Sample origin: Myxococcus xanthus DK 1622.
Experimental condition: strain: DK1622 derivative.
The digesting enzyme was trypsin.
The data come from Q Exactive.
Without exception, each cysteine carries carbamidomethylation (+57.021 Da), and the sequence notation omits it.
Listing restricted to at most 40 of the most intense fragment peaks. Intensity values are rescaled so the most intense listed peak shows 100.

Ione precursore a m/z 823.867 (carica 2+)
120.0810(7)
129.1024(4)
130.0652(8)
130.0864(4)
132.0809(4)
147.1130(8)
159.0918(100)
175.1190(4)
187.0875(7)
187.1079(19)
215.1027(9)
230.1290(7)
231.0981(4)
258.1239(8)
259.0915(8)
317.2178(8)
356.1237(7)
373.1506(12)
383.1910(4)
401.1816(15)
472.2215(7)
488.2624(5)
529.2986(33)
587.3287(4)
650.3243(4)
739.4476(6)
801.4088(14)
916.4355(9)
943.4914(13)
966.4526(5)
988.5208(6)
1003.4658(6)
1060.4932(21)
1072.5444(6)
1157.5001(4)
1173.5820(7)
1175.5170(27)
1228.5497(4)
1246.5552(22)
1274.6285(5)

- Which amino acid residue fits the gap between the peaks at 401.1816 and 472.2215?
  Gap: 71.0399 | Match: alanine (A) | Residue mass: 71.0371

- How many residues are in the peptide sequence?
  Its length is 16 residues.

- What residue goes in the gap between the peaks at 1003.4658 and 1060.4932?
  Observed 57.0274, residue mass 57.0215, matched to glycine (G).

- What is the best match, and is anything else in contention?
  DVWADGSDGSQPDGIK
Estimated probability: 99%

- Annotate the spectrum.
  y1-H2O+ (129.1024), y1-NH3+ (130.0864), y1+ (147.1130), imm(W) (159.0918), a2+ (187.1079), b2+ (215.1027), int WA-CO (230.1290), int WA (258.1239), y3+ (317.2178), int WAD (373.1506), int PDGI (383.1910), b3+ (401.1816), b4+ (472.2215), y5+ (529.2986), y8+ (801.4088), y9+ (916.4355), y10+ (1003.4658), y11+ (1060.4932), y12-H2O+ (1157.5001), y12+ (1175.5170), y13-H2O+ (1228.5497), y13+ (1246.5552)

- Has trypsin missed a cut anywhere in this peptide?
  No.

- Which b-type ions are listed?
  b2, b3 and b4.

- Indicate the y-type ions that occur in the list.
  y1, y3, y5, y8, y9, y10, y11, y12 and y13.

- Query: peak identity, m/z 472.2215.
  m/z 472.2215 represents b4+, namely the first 4 residues (DVWA), charge 1+.